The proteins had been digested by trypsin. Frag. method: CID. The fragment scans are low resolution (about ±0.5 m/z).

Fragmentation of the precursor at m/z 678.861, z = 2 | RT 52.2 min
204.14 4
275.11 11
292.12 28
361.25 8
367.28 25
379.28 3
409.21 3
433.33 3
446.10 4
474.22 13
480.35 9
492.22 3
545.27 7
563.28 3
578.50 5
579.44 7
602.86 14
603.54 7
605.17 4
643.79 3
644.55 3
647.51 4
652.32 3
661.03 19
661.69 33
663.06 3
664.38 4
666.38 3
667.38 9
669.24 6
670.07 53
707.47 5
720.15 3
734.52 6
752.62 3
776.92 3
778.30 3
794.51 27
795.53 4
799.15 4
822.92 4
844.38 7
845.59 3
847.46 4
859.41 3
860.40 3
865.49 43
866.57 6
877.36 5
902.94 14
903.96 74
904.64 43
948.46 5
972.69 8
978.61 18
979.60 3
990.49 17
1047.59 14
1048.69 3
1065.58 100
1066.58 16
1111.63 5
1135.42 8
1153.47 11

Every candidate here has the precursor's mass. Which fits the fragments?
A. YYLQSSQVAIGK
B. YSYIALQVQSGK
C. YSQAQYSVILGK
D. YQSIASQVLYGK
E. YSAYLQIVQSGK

D, sequence YQSIASQVLYGK. Number of matched b and y ions: 2 for A, 3 for B, 5 for C, 18 for D and 3 for E.

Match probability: 99%
Annotation:
204.14: y2
367.28: y3
480.35: y4
579.44: y5
707.47: y6
794.51: y7
865.49: y8
433.33: y8^2
978.61: y9
1065.58: y10
292.12: b2
379.28: b3
492.22: b4
563.28: b5
778.30: b7
877.36: b8
990.49: b9
1153.47: b10
847.46: y8-H2O
1047.59: y10-H2O
275.11: b2-NH3
361.25: b3-H2O
474.22: b4-H2O
545.27: b5-H2O
859.41: b8-H2O
670.07: precursor-H2O^2
795.53: y7 iso1
866.57: y8 iso1
979.60: y9 iso1
1048.69: y10-H2O iso1
1066.58: y10 iso1